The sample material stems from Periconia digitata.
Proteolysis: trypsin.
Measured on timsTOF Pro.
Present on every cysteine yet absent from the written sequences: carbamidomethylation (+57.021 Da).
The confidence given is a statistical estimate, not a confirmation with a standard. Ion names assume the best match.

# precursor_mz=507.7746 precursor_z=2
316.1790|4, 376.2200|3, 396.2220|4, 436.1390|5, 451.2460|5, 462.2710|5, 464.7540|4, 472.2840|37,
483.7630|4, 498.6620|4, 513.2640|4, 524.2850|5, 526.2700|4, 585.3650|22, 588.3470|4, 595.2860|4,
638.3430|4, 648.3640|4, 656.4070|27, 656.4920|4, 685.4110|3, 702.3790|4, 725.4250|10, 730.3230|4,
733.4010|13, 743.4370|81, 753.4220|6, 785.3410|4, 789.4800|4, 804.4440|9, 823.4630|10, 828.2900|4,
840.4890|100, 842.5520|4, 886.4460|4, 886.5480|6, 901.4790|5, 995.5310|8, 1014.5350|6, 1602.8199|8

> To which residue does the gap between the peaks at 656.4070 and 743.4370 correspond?
That is a gap of 87.0300, so it matches serine (S) (residue mass 87.0320).

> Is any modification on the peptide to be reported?
Nope.

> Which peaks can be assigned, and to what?
472.2840 is y4 | 585.3650 is y5 | 656.4070 is y6 | 725.4250 is y7-H2O | 743.4370 is y7 | 823.4630 is y8-NH3 | 840.4890 is y8

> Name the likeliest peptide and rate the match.
SSPSALPSLR - almost certain